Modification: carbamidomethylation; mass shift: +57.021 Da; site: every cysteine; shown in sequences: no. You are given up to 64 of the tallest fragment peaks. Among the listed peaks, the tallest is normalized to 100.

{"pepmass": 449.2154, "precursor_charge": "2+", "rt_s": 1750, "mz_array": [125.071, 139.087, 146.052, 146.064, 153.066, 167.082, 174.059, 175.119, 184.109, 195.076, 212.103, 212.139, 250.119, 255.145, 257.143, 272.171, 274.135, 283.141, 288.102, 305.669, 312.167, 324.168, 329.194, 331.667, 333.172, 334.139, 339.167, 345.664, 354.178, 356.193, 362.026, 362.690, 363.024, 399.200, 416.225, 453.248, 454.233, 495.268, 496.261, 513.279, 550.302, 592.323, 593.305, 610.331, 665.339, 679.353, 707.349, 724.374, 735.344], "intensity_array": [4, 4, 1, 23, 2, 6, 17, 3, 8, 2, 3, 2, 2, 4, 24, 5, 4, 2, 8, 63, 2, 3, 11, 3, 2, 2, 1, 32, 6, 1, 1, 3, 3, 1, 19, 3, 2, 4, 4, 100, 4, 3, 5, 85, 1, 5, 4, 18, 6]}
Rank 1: (+42.01)-MNPPSGPR (prob. 99%)
Calculated mass: 896.4174 Da
Taxon: Homo sapiens
Measured neutral mass: 896.416 Da
Stretches of unproven order: none
Assigned peaks: 175.119 y1, 272.171 y2, 329.194 y3, 416.225 y4, 513.279 y5, 257.143 y5++, 610.331 y6, 305.669 y6++, 724.374 y7, 362.690 y7++, 174.059 b1, 288.102 b2, 255.145 y2-NH3, 312.167 y3-NH3, 399.200 y4-NH3, 495.268 y5-H2O, 592.323 y6-H2O, 593.305 y6-NH3, 707.349 y7-NH3, 354.178 y7-NH3++, 146.064 a1, 184.109 internal NP-CO, 212.103 internal NP, 339.167 internal PPSG

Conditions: Sample species: Homo sapiens. Enzymatic digestion was performed using trypsin. Fragmentation technique: HCD.